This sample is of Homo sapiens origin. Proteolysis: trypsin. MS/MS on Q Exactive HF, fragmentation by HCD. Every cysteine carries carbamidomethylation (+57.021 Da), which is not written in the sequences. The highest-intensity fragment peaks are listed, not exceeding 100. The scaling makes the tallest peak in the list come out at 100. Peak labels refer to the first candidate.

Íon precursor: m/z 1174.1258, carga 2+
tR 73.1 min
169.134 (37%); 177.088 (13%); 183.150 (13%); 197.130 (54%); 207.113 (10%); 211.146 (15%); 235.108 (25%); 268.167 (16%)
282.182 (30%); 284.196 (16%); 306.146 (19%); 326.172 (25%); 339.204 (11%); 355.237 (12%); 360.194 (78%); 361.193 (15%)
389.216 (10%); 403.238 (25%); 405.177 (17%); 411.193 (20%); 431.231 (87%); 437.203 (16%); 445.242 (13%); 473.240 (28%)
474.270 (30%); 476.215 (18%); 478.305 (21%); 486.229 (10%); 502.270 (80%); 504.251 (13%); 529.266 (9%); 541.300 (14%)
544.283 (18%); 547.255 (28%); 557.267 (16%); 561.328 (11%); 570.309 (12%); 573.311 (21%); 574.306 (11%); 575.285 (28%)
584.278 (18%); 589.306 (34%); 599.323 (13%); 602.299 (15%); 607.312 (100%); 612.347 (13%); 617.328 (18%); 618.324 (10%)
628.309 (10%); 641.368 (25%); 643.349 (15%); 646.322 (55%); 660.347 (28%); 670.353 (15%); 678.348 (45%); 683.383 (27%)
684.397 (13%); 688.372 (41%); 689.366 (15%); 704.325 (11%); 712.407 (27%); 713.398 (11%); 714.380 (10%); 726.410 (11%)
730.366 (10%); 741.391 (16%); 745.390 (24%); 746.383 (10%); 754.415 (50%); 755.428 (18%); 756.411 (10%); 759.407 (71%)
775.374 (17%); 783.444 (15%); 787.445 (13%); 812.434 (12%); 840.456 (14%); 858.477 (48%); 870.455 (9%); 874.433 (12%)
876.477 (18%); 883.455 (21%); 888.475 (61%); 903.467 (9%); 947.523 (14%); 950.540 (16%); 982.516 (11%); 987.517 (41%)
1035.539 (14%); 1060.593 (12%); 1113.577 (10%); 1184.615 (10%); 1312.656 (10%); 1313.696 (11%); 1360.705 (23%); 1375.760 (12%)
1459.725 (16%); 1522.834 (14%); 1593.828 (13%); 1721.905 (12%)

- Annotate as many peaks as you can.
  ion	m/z
y6	607.312
internal APVY	431.231
internal PVYAA	502.270
internal PVY	360.194
b8	759.407
y9	888.475
b9	858.477
y7	678.348
b7	688.372
b10	987.517
y6-H2O	589.306
internal PIA	282.182
internal PIDF	473.240
y7-H2O	660.347
internal PIDFPI	683.383
internal VEP	326.172
internal PIAPVY	641.368
y13	1360.705
internal PIAPV	478.305
y4	411.193
internal YAA	306.146
b6	617.328
internal AFAD	405.177
internal APV	268.167
b3	284.196
b8-H2O	741.391
b14	1459.725
b7-H2O	670.353
y10	1035.539
b9-H2O	840.456
b6-H2O	599.323
y2	177.088
internal VAFA	389.216
b13	1312.656
y9-H2O	870.455

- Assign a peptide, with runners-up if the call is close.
  IVAFADAAVEPIDFPIAPVYAAS (0.99)

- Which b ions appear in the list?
  b3, b6, b7, b8, b9, b10, b13 and b14.